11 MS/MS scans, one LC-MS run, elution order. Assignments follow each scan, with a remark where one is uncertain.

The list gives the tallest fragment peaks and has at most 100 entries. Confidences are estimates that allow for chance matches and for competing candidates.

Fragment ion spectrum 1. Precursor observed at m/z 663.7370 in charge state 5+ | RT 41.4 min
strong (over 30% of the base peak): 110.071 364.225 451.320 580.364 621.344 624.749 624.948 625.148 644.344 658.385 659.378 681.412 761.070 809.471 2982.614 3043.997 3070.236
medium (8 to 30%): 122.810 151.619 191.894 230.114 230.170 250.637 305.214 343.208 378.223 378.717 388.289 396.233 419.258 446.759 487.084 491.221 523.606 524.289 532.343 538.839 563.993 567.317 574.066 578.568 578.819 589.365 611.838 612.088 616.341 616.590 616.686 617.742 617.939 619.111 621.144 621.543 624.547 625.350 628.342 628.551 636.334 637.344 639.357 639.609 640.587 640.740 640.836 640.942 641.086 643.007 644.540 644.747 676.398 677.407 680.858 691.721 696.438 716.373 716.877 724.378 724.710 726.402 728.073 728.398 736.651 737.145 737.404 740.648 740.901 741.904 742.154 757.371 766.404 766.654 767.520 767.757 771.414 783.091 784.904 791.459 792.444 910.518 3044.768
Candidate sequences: {"(+304.21)-NLGS(+79.97)PPK(+304.21)S(+79.97)PTHASPQHTQTEK(+304.21)": 0.70, "(+304.21)-NLGSPPK(+304.21)S(+79.97)PTHAS(+79.97)PQHTQTEK(+304.21)": 0.15, "(+304.21)-NLGSPPK(+304.21)S(+79.97)PT(+79.97)HASPQHTQTEK(+304.21)": 0.05}
The peaks do not settle the modification site.
Peak labels, taking the likeliest candidate: 451.320 (y1); 580.364 (y2); 681.412 (y3); 809.471 (y4); 910.518 (y5); 524.289 (y6^2+); 419.258 (b1); 532.343 (b2); 589.365 (b3); 791.459 (y4-H2O); 792.444 (y4-NH3); 396.233 (y4-H2O^2+); 446.759 (y5-H2O^2+); 658.385 (b4-H3PO4); 726.402 (b8-H3PO4^2+); 110.071 (imm. H); 305.214 (whole tag)

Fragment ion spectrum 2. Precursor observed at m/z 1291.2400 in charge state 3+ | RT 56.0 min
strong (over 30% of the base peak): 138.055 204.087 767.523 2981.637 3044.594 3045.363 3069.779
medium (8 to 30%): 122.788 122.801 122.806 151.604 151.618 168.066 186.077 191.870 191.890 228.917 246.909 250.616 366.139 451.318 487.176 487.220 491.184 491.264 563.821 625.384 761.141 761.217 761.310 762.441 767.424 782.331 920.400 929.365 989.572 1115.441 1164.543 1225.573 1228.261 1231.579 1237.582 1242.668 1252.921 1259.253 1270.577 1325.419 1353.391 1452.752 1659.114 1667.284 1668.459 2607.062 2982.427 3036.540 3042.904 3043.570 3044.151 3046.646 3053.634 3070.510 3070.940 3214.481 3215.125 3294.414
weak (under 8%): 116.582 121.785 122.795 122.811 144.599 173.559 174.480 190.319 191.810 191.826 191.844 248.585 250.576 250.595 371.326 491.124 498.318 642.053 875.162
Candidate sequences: {"(+304.21)-C(+57.02)DSDM(+15.99)WINQSSSVESSTSS(+79.97)QEHLNHSSK(+304.21)": 0.35, "(+304.21)-C(+57.02)DSDM(+15.99)WINQS(+79.97)SSVESSTSSQEHLNHSSK(+304.21)": 0.10, "(+304.21)-C(+57.02)DSDM(+15.99)WINQSS(+79.97)SVESSTSSQEHLNHSSK(+304.21)": 0.10, "(+304.21)-C(+57.02)DSDM(+15.99)WINQSSS(+79.97)VESSTSSQEHLNHSSK(+304.21)": 0.10}
The peaks do not settle the modification site.
Peak labels, taking the likeliest candidate: 451.318 (y1); 625.384 (y3); 762.441 (y4); 989.572 (y6); 563.821 (y7^2+); 782.331 (b4); 929.365 (b5); 1115.441 (b6); 1452.752 (y10-H3PO4)

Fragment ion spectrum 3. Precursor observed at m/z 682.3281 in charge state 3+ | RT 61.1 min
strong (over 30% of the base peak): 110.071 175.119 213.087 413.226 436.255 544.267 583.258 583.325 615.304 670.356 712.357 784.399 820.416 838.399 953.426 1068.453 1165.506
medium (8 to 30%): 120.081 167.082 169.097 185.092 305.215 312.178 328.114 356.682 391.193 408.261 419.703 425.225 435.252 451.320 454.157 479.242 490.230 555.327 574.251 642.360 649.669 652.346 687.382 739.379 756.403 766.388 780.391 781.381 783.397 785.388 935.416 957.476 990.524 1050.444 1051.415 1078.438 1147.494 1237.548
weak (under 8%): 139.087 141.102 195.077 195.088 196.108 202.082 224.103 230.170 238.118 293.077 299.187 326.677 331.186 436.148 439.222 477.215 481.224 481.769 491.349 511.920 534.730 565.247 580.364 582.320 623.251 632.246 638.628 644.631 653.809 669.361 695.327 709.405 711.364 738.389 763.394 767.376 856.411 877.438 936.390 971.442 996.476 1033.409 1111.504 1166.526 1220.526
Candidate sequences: {"(+304.21)-FSGDS(+79.97)PIHGSASTLER": 0.90}
Peak labels: 175.119 (y1); 763.394 (y7); 820.416 (y8); 957.476 (y9); 479.242 (y9^2+); 711.364 (b4); 780.391 (b5-H3PO4); 877.438 (b6-H3PO4); 990.524 (b7-H3PO4); 649.669 (parent-H3PO4^3+); 110.071 (imm. H); 120.081 (imm. F); 305.215 (whole tag)

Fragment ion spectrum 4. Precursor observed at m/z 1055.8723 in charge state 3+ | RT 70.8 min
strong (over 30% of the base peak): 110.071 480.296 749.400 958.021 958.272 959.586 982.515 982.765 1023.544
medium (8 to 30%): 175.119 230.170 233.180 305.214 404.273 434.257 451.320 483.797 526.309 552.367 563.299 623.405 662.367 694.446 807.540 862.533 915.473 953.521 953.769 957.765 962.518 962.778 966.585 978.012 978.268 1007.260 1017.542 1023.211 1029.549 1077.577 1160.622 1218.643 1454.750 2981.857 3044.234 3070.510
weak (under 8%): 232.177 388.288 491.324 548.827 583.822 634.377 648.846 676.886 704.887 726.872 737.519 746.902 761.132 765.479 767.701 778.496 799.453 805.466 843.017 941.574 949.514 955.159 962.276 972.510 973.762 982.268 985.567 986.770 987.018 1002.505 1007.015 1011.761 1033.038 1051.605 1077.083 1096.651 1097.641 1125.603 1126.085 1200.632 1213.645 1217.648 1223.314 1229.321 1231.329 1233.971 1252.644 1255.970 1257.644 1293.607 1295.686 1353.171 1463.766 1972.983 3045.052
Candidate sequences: {"(+304.21)-EEVSPS(+79.97)PLSSSTVEGAQHPPAAATK(+304.21)": 0.98}
Peak labels: 451.320 (y1); 552.367 (y2); 623.405 (y3); 694.446 (y4); 765.479 (y5); 862.533 (y6); 959.586 (y7); 480.296 (y7^2+); 1096.651 (y8); 548.827 (y8^2+); 676.886 (y11^2+); 1077.083 (y19^2+); 434.257 (b1); 563.299 (b2); 662.367 (b3); 749.400 (b4); 941.574 (y7-H2O); 915.473 (b6-H3PO4); 1125.603 (b8-H3PO4); 634.377 (a3); 1023.211 (parent-H3PO4^3+); 110.071 (imm. H); 305.214 (whole tag); 1077.577 (y19^2+ isotope)

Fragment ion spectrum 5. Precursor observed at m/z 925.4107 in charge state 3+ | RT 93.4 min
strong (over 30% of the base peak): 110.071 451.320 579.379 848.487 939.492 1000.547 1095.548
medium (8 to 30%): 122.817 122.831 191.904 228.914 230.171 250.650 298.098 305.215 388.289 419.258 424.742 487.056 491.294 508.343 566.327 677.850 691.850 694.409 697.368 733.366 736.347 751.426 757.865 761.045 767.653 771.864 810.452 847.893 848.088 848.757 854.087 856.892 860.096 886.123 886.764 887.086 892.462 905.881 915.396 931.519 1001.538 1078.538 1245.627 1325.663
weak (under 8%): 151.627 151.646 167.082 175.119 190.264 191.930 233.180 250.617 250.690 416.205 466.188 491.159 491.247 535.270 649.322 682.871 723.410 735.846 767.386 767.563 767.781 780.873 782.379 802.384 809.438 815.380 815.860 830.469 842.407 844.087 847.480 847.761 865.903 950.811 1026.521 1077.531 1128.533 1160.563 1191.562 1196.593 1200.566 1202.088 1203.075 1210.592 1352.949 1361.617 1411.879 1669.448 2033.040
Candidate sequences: {"(+304.21)-NFMLESS(+79.97)PAHC(+57.02)ST(+79.97)PGDAGK(+304.21)": 0.80, "(+304.21)-NFMLESS(+79.97)PAHC(+57.02)S(+79.97)TPGDAGK(+304.21)": 0.10, "(+304.21)-NFMLESSPAHC(+57.02)S(+79.97)T(+79.97)PGDAGK(+304.21)": 0.05}
The peaks do not settle the modification site.
Peak labels, taking the likeliest candidate: 451.320 (y1); 508.343 (y2); 579.379 (y3); 694.409 (y4); 751.426 (y5); 848.487 (y6); 424.742 (y6^2+); 419.258 (b1); 566.327 (b2); 697.368 (b3); 810.452 (b4); 939.492 (b5); 1026.521 (b6); 1361.617 (b9); 830.469 (y6-H2O); 931.519 (y7-H3PO4); 1095.548 (b7-H3PO4); 780.873 (b11-H3PO4^2+); 466.188 (internal-PAHC(+57.02)); 110.071 (imm. H); 305.215 (whole tag)

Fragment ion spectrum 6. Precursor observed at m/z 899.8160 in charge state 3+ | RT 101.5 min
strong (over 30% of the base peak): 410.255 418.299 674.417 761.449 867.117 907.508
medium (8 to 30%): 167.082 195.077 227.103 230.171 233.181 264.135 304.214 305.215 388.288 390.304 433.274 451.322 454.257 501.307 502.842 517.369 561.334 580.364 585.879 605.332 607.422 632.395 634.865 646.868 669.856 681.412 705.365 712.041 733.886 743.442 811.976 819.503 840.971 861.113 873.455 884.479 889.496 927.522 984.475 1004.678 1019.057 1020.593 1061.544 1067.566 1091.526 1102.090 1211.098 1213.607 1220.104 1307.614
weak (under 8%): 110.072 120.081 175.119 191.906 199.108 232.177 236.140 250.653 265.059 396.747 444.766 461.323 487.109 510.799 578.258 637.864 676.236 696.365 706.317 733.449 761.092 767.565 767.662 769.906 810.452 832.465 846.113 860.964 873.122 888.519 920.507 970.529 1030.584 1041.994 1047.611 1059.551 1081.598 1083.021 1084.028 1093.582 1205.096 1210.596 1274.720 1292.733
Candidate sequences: {"(+304.21)-QQLSPS(+79.97)PGQEAGILPETEK(+304.21)": 0.85}
Peak labels: 451.322 (y1); 580.364 (y2); 681.412 (y3); 810.452 (y4); 907.508 (y5); 454.257 (y5^2+); 1020.593 (y6); 510.799 (y6^2+); 433.274 (b1); 561.334 (b2); 674.417 (b3); 761.449 (b4); 889.496 (y5-H2O); 743.442 (b4-H2O); 927.522 (b6-H3PO4); 1081.598 (b8-H3PO4); 676.236 (internal-PS(+79.97)PGQE); 305.215 (whole tag)

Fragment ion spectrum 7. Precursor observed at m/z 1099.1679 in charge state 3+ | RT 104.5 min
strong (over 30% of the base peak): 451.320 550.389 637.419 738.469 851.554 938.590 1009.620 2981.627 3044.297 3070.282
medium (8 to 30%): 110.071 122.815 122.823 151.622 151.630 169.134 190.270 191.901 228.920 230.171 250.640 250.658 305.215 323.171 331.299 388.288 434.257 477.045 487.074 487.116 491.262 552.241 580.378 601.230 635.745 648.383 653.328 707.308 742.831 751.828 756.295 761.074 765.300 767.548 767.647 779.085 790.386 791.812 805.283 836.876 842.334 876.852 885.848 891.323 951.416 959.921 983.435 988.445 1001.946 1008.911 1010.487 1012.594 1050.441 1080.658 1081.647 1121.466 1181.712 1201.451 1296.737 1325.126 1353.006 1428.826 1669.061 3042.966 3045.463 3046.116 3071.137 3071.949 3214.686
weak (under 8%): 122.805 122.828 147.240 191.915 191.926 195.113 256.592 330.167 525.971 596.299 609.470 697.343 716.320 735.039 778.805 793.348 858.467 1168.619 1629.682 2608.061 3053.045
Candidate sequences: {"(+304.21)-C(+57.02)STHS(+79.97)EDS(+79.97)TGTATSLDTAASLTSVK(+304.21)": 0.85, "(+304.21)-C(+57.02)STHS(+79.97)EDST(+79.97)GTATSLDTAASLTSVK(+304.21)": 0.05, "(+304.21)-C(+57.02)STHS(+79.97)EDSTGT(+79.97)ATSLDTAASLTSVK(+304.21)": 0.05}
The peaks do not settle the modification site.
Peak labels, taking the likeliest candidate: 451.320 (y1); 550.389 (y2); 637.419 (y3); 738.469 (y4); 851.554 (y5); 938.590 (y6); 1009.620 (y7); 1080.658 (y8); 1181.712 (y9); 1296.737 (y10); 653.328 (b3); 790.386 (b4); 1201.451 (b7); 601.230 (b7^2+); 988.445 (b6-H3PO4); 552.241 (b7-H3PO4^2+); 635.745 (b8-H3PO4^2+); 765.300 (b11-H3PO4^2+); 805.283 (b11-H2O^2+); 891.323 (b13-H2O^2+); 1008.911 (b16-H3PO4^2+); 330.167 (internal-LDT); 110.071 (imm. H); 305.215 (whole tag)

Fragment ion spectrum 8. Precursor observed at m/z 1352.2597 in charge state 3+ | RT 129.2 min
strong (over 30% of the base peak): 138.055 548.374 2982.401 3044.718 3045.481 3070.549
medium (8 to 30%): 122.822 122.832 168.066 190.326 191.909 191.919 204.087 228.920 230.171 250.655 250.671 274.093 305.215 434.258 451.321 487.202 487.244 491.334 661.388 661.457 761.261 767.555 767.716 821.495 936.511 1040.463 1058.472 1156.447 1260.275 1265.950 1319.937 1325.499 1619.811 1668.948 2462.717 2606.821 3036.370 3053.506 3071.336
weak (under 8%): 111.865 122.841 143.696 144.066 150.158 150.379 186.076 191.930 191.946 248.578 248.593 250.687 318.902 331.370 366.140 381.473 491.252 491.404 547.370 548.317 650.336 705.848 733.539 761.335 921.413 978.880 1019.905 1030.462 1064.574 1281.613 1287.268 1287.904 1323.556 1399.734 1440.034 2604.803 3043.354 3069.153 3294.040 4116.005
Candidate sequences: {"(+304.21)-ESESS(+79.97)DHPPM(+15.99)VS(+79.97)EEDISVGYSTFQDC(+57.02)LPK(+304.21)": 0.55, "(+304.21)-ESES(+79.97)SDHPPM(+15.99)VS(+79.97)EEDISVGYSTFQDC(+57.02)LPK(+304.21)": 0.30}
The peaks do not settle the modification site.
Peak labels, taking the likeliest candidate: 451.321 (y1); 548.374 (y2); 661.457 (y3); 821.495 (y4); 936.511 (y5); 1064.574 (y6); 1399.734 (y9); 1619.811 (y11); 3036.370 (y23); 434.258 (b1); 650.336 (b3); 1156.447 (b7); 921.413 (b6-H3PO4); 1058.472 (b7-H3PO4); 1019.905 (b15-H3PO4^2+); 487.202 (internal-EEDI); 305.215 (whole tag)

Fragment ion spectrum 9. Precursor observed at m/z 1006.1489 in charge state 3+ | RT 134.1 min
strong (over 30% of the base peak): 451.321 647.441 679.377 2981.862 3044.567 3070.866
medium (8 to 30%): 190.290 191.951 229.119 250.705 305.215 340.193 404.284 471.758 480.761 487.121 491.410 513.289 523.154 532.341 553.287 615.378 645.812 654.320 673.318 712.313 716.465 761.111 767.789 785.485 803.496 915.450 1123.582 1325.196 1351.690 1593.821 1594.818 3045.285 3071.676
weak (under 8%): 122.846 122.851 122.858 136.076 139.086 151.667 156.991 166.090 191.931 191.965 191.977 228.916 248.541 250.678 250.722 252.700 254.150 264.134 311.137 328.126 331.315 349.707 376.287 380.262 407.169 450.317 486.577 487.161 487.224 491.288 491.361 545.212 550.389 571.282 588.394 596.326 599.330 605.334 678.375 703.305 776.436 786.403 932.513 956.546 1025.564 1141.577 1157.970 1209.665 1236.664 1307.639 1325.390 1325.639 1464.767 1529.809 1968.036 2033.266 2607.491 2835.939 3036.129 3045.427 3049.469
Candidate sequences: {"(+304.21)-VQM(+15.99)PPSYLDLEPSS(+79.97)GNSS(+79.97)PVK(+304.21)": 0.80, "(+304.21)-VQM(+15.99)PPSYLDLEPS(+79.97)SGNSS(+79.97)PVK(+304.21)": 0.05, "(+304.21)-VQM(+15.99)PPSYLDLEPSSGNS(+79.97)S(+79.97)PVK(+304.21)": 0.05}
The peaks do not settle the modification site.
Peak labels, taking the likeliest candidate: 451.321 (y1); 550.389 (y2); 647.441 (y3); 712.313 (y10^2+); 404.284 (b1); 532.341 (b2); 679.377 (b3); 776.436 (b4); 1123.582 (b7); 1236.664 (b8); 1351.690 (b9); 1464.767 (b10); 1593.821 (b11); 716.465 (y4-H3PO4); 803.496 (y5-H3PO4); 571.282 (y8-H3PO4^2+); 1325.639 (y10-H3PO4); 703.305 (y10-H2O^2+); 615.378 (b3-CH4SO); 1529.809 (b11-CH4SO); 376.287 (a1); 523.154 (internal-PSS(+79.97)GN); 673.318 (internal-PPSYLD); 136.076 (imm. Y); 305.215 (whole tag); 1594.818 (b11 isotope)

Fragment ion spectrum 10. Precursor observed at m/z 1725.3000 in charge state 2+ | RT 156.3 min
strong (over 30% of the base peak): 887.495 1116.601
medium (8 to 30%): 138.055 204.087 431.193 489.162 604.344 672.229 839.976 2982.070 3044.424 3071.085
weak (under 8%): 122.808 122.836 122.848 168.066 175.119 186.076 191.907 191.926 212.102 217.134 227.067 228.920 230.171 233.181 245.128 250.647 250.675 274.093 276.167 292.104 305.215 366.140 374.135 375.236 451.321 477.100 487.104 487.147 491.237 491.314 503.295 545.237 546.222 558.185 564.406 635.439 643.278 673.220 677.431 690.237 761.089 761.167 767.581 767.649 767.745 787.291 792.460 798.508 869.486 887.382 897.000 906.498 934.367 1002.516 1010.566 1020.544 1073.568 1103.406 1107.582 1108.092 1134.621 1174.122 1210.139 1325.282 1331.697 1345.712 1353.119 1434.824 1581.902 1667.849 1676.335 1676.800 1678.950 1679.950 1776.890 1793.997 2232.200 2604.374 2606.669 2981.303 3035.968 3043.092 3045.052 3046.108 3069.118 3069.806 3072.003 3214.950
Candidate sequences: {"(+42.01)-S(+79.97)DFDSNPFADPDLNNPFK(+304.21)DPSVTQVTR": 0.99}
Peak labels: 175.119 (y1); 276.167 (y2); 375.236 (y3); 503.295 (y4); 604.344 (y5); 887.495 (y8); 1002.516 (y9); 1434.824 (y10); 1581.902 (y11); 1678.950 (y12); 897.000 (y13^2+); 1010.566 (y15^2+); 2232.200 (y17); 1116.601 (y17^2+); 1174.122 (y18^2+); 1331.697 (y21^2+); 869.486 (y8-H2O); 1108.092 (y17-NH3^2+); 227.067 (b2-H3PO4); 374.135 (b3-H3PO4); 489.162 (b4-H3PO4); 690.237 (b6-H3PO4); 787.291 (b7-H3PO4); 934.367 (b8-H3PO4); 212.102 (internal-NP); 217.134 (internal-PF-CO); 245.128 (internal-PF); 431.193 (internal-PFAD); 643.278 (internal-PFADPD); 677.431 (internal-PFK(+304.21)); 792.460 (internal-PFK(+304.21)D); 305.215 (whole tag); 1679.950 (y12 isotope)

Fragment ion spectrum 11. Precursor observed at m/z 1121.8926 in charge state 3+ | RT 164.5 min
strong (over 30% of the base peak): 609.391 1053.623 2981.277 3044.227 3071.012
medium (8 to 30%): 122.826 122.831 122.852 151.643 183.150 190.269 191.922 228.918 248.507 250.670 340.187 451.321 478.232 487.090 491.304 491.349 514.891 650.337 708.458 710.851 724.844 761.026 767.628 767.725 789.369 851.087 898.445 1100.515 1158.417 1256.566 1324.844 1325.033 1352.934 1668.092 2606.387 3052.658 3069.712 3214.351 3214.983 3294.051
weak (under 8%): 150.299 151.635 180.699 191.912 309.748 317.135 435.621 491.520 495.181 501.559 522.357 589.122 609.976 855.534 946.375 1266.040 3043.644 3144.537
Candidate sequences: {"(+304.21)-ESETFSDSS(+79.97)PIEIIDEFPTFVSAK(+304.21)": 0.65, "(+304.21)-ESETFSDS(+79.97)SPIEIIDEFPTFVSAK(+304.21)": 0.25}
The peaks do not settle the modification site.
Peak labels, taking the likeliest candidate: 451.321 (y1); 522.357 (y2); 609.391 (y3); 708.458 (y4); 855.534 (y5); 1053.623 (y7); 650.337 (b3); 898.445 (b5); 1100.515 (b7); 1256.566 (b9-H3PO4); 340.187 (internal-PIE)

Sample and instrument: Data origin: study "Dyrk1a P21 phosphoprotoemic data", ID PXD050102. Sampled organism(s): Mus musculus. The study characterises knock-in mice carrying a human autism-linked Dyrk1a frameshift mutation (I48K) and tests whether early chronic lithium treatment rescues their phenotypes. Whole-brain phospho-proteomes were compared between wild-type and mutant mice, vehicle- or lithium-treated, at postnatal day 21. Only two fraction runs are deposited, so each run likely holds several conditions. Whole brains snap-frozen, trypsin-digested, fractionated by solid-phase extraction; phosphopeptides enriched by site-specific antibody immunoaffinity (protein A beads); LC-MS/MS on Orbitrap Fusion. Sample conditions: material: whole brain; time: postnatal day 21; extract: phosphopeptide immunoaffinity enrichment. The protease here was trypsin. Fragmentation: HCD; instrument: Orbitrap Fusion.